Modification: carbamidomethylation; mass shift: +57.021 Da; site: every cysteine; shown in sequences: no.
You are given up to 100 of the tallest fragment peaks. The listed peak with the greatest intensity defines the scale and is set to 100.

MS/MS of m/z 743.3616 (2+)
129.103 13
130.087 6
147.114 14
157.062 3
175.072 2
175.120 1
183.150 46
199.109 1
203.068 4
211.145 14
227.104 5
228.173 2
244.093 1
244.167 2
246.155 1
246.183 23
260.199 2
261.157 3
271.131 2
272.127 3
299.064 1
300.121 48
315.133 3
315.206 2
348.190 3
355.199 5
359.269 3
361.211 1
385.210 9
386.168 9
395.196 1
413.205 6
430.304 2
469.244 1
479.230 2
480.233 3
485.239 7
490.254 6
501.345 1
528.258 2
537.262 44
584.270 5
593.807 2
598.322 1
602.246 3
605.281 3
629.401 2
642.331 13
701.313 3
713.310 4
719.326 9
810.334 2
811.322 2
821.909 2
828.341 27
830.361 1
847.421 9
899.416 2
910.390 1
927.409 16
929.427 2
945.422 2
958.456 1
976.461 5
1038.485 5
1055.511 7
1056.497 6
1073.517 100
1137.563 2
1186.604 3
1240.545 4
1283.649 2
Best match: SDPIPEKNDEDVK
Match probability: 99%
Mods: none | Formula: C62H100N16O26 | Theoretical neutral mass: 1484.6995 Da | Explained intensity: 78% | Bond coverage: 11 of 12 | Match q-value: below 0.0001 | Observed mass: 1484.709 Da | Order not fixed by the main ion series: S1-D2
Fragment ions: 147.114 y1, 246.183 y2, 361.211 y3, 490.254 y4, 605.281 y5, 719.326 y6, 847.421 y7, 976.461 y8, 1073.517 y9, 537.262 y9++, 1186.604 y10, 593.807 y10++, 1283.649 y11, 642.331 y11++, 203.068 b2, 300.121 b3, 413.205 b4, 1240.545 b11, 129.103 y1-H2O, 130.087 y1-NH3, 228.173 y2-H2O, 701.313 y6-H2O, 958.456 y8-H2O, 1055.511 y9-H2O, 1056.497 y9-NH3, 528.258 y9-H2O++, 395.196 b4-H2O, 175.072 a2, 272.127 a3, 385.210 a4, 183.150 internal-PI-CO, 199.109 internal-PE-CO, 211.145 internal-PI, 227.104 internal-PE, 355.199 internal-PEK, 469.244 internal-PEKN, 584.270 internal-PEKND, 713.310 internal-PEKNDE

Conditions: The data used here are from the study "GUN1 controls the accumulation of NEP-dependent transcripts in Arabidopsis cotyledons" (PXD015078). Taxonomy: Arabidopsis thaliana. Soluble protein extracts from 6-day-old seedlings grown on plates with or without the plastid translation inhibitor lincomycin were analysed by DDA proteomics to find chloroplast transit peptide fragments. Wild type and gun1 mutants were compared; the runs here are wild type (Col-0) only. Enzymatic digestion was performed using trypsin. The instrument in this experiment was Q Exactive.